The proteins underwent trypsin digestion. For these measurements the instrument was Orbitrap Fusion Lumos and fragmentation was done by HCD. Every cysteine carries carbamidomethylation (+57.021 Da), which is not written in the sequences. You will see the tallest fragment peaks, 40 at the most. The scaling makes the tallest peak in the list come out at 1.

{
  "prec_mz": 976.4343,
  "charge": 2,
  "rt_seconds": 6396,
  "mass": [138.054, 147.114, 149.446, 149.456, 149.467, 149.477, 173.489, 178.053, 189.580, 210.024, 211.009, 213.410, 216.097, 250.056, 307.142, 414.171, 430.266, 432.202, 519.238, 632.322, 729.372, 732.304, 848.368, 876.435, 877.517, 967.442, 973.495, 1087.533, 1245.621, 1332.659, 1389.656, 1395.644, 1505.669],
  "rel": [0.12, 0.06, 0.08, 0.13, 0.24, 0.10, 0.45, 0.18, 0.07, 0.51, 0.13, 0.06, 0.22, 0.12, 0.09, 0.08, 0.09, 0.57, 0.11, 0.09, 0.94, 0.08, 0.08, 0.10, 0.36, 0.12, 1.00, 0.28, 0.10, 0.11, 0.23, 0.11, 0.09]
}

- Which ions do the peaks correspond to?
  432.202 y3 +PCR; 632.322 y5 +SL; 729.372 y6 +P; 876.435 y7 +F; 973.495 y8 +P; 1087.533 y9 +N; 1245.621 y11 +SA; 1389.656 y13 +GS; 216.097 b2 +SQ; 967.442 p-H2O^2+

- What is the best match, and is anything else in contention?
  SQESMGSSANPFPSLPCR
Estimated confidence: 99%
Also possible: n/a